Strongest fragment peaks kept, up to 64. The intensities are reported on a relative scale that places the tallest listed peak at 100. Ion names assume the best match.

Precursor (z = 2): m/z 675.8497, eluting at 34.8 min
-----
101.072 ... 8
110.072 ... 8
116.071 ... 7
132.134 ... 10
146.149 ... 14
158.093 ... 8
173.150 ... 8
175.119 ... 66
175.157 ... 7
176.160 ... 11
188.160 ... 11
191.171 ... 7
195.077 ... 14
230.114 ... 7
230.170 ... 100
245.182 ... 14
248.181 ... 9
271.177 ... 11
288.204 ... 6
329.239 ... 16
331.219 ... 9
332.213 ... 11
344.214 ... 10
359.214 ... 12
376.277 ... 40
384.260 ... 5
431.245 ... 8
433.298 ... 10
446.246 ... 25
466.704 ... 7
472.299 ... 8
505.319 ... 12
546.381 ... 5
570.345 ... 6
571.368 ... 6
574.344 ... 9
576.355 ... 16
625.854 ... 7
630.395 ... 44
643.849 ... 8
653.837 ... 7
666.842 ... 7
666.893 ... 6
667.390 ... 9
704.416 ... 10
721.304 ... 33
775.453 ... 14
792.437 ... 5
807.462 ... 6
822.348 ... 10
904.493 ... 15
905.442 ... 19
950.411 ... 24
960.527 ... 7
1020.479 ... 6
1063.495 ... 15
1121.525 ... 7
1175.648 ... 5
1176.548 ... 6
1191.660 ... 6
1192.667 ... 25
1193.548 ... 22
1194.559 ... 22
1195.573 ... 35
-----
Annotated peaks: 230.170 = tag ion, 175.119 = y1, 630.395 = y5, 721.304 = b4, 446.246 = b2, 950.411 = b6, 1063.495 = b7, 271.177 = y2-NH3, 822.348 = b5, 331.219 = b1, 101.072 = immonium Q, 158.093 = y1-NH3, 666.842 = precursor-H2O 2+, 1020.479 = y8, 288.204 = y2, 384.260 = y3-NH3
Potential peptides:
* [TMT6plex]-TDC[Carbamidomethyl]DTQLIR	99%
Molecular formula: C52[13C]4H96N15[15N]O20S
Calculated mass: 1349.6812 Da
Precursor mass error: +2.7 ppm
Neutral mass: 1349.685 Da
Residues the ladder does not order: C3-D4

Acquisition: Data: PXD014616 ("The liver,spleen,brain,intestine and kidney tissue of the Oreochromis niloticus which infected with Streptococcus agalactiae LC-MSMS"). The sample material stems from Oreochromis niloticus niloticus. Tissue lysis in urea/SDS, reduction, alkylation, trypsin digestion, TMT labelling, pooling, high-pH reversed-phase fractionation, then nanoLC C18 with Q Exactive MS/MS (m/z 350-1300). enzyme=trypsin. Instrument used: Q Exactive. Fragmentation used: HCD.